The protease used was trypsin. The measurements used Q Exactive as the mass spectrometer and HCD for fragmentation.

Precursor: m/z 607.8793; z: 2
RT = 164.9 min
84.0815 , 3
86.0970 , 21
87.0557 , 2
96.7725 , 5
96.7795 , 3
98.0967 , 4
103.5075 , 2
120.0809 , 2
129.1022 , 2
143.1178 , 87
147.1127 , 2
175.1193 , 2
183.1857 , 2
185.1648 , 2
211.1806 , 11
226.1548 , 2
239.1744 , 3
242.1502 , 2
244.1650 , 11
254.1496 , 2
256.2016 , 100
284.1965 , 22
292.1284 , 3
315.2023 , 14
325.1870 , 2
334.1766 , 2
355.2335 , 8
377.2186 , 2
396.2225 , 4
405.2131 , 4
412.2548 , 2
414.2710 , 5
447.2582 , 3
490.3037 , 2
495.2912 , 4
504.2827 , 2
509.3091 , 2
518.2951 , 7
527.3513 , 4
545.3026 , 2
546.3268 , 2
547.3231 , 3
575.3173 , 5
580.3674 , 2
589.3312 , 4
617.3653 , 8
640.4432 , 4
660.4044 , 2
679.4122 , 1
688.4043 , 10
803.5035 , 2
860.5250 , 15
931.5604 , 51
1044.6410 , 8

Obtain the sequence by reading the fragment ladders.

The 2+ precursor at m/z 607.8793 corresponds to a neutral mass of 1213.744 Da.

y series, reading in from the C-terminus, initial value water plus a proton (19.018):
y1 147.1127: +128.0949 = K
y2 244.1650: +97.0523 = P
y3 315.2023: +71.0373 = A
y4 414.2710: +99.0687 = V
y5 527.3513: +113.0803 = L/I
y6 640.4432: +113.0919 = L/I
y7 803.5035: +163.0603 = Y
y8 860.5250: +57.0215 = G
y9 931.5604: +71.0354 = A
y10 1044.6410: +113.0806 = L/I
What is left from the last y ion to MH+: 170.11 = L/I with the terminal +57.02

b series read N-terminus first; origin at a proton (1.007):
b 284.1965: +283.1892 = a gap (residues unknown)
b 355.2335: +71.0370 = A
b 412.2548: +57.0213 = G
b 575.3173: +163.0625 = Y
b 688.4043: +113.0870 = L/I

Peptide match (+57.02)-LIAGYILVAPK; calc. mass 1213.743 Da. Telling L from I takes more than these masses.

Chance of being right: 90%
Fragment matches: {"84.0815": "imm K-NH3", "86.0970": "imm L/I", "129.1022": "y1-H2O", "143.1178": "a1", "147.1127": "y1", "226.1548": "y2-H2O", "242.1502": "IAG internal", "244.1650": "y2", "256.2016": "a2", "284.1965": "b2", "292.1284": "AGY internal", "315.2023": "y3", "334.1766": "GYI internal", "355.2335": "b3", "405.2131": "IAGY internal", "412.2548": "b4", "414.2710": "y4", "447.2582": "GYIL internal", "527.3513": "y5", "547.3231": "a5", "575.3173": "b5", "640.4432": "y6", "660.4044": "a6", "688.4043": "b6", "803.5035": "y7", "860.5250": "y8", "931.5604": "y9", "1044.6410": "y10"}